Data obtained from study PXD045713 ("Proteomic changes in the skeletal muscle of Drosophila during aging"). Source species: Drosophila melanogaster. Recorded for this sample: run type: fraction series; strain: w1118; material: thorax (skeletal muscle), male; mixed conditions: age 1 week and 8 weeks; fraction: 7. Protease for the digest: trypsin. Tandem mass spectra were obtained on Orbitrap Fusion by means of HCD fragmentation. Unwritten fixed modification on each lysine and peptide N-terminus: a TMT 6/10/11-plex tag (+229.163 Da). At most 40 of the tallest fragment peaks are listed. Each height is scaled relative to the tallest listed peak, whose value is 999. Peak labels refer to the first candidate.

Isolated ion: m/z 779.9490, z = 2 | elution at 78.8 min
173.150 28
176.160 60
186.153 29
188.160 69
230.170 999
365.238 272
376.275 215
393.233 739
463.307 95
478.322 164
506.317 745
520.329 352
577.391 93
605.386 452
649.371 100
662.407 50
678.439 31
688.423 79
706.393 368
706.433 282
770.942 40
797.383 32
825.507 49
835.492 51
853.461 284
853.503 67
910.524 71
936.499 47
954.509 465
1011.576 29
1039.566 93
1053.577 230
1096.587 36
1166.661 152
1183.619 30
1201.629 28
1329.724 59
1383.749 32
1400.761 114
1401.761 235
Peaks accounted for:
  376.275 y(1)
  463.307 y(2)
  520.329 y(3)
  649.371 y(4)
  706.393 y(5)
  853.461 y(6)
  954.509 y(7)
  1053.577 y(8)
  1166.661 y(9)
  393.233 b(1)
  506.317 b(2)
  605.386 b(3)
  706.433 b(4)
  853.503 b(5)
  910.524 b(6)
  1039.566 b(7)
  1096.587 b(8)
  1183.619 b(9)
  936.499 y(7)-H2O
  688.423 b(4)-H2O
  835.492 b(5)-H2O
  365.238 a(1)
  478.322 a(2)
  577.391 a(3)
  678.439 a(4)
  825.507 a(5)
  1011.576 a(7)
  770.942 prec-H2O^2+
  230.170 whole tag
Peptide matches: {"YLVTFGEGSK": "99%"}
Calculated mass: 1557.8808 Da; Explained intensity: 90%; Bond coverage: 9 of 9; Protein: Phosphoribosylformylglycinamidine synthase (Pfas, P35421); Taxon: Drosophila melanogaster; Measured neutral mass: 1557.883 Da; Stretches of unproven order: none